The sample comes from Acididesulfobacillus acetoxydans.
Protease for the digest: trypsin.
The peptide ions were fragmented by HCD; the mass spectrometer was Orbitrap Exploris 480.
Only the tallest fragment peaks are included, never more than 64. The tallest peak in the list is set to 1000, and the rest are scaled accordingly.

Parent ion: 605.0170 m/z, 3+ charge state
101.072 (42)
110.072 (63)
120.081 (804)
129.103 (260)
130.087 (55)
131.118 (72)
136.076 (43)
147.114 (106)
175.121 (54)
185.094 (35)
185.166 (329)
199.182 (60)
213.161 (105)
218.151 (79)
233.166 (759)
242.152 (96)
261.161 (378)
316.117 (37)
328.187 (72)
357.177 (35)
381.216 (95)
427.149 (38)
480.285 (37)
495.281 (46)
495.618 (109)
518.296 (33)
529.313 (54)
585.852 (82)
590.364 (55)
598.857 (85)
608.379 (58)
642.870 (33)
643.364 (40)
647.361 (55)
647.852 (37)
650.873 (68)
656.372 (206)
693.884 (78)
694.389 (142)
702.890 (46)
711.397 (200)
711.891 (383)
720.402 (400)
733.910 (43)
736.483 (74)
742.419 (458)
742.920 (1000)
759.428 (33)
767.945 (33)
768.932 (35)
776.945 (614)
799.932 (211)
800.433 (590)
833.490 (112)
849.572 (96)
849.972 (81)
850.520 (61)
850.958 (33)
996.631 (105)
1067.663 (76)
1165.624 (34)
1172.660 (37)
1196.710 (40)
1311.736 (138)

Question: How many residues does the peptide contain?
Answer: Peptide length = 15 residues.

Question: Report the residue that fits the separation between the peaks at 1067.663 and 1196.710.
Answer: Measured gap 129.047 versus residue mass 129.043: a match to glutamate (E).

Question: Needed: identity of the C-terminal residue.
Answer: Residue: lysine (K).

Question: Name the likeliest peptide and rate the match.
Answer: {"FLIQDEAFLKKVYAK": "99%"}

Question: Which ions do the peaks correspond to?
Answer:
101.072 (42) Q immonium
110.072 (63) ?
120.081 (804) F immonium
129.103 (260) y1-H2O
130.087 (55) y1-NH3
131.118 (72) ?
136.076 (43) Y immonium
147.114 (106) y1
175.121 (54) ?
185.094 (35) ?
185.166 (329) ?
199.182 (60) ?
213.161 (105) ?
218.151 (79) y2
233.166 (759) a2
242.152 (96) internal-IQ
261.161 (378) b2
316.117 (37) internal-DEA
328.187 (72) ?
357.177 (35) internal-IQD
381.216 (95) y3
427.149 (38) ?
480.285 (37) y4
495.281 (46) ?
495.618 (109) ?
518.296 (33) y13 3+
529.313 (54) ?
585.852 (82) ?
590.364 (55) ?
598.857 (85) y10 2+
608.379 (58) y5
642.870 (33) ?
643.364 (40) ?
647.361 (55) ?
647.852 (37) ?
650.873 (68) ?
656.372 (206) y11 2+
693.884 (78) ?
694.389 (142) ?
702.890 (46) ?
711.397 (200) y12-H2O 2+
711.891 (383) y12-NH3 2+
720.402 (400) y12 2+
733.910 (43) ?
736.483 (74) y6
742.419 (458) ?
742.920 (1000) ?
759.428 (33) ?
767.945 (33) y13-H2O 2+
768.932 (35) ?
776.945 (614) y13 2+
799.932 (211) ?
800.433 (590) ?
833.490 (112) y14 2+
849.572 (96) ?
849.972 (81) ?
850.520 (61) ?
850.958 (33) ?
996.631 (105) y8
1067.663 (76) y9
1165.624 (34) ?
1172.660 (37) ?
1196.710 (40) y10
1311.736 (138) y11